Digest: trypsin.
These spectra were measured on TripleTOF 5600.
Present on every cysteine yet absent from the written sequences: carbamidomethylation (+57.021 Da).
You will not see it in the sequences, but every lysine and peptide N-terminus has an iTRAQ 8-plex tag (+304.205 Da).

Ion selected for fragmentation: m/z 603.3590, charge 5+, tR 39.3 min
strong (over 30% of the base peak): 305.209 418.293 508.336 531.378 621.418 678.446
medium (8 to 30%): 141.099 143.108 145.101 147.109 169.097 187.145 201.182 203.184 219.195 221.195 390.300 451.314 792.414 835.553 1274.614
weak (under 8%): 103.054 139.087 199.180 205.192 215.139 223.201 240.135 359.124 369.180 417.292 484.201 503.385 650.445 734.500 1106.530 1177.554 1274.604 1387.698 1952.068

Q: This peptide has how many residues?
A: 19 residues.

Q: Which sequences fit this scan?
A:
1) IIFPAAEDKDQDLITIIGK | 0.99

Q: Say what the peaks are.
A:
b1+ 418.293
b2+ 531.378
y2+ 508.336
y3+ 621.418
b3+ 678.446
whole tag 305.209
y1+ 451.314
int. PA 169.097
a1+ 390.300
y5+ 835.553
a3+ 650.445
int. IT 215.139
a2+ 503.385
int. PAAED 484.201
y4+ 734.500
b12+ 1952.068

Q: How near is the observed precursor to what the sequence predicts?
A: The theoretical m/z is 603.3608, which gives an error of -2.9 ppm.

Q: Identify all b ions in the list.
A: b1, b2, b3 and b12.

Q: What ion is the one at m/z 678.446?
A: Ion: b3+. m/z: 678.446. Corresponds to the first 3 residues (IIF), charge 1+.

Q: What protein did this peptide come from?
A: Vigilin (Hdlbp, Q8VDJ3), residues 761 to 779.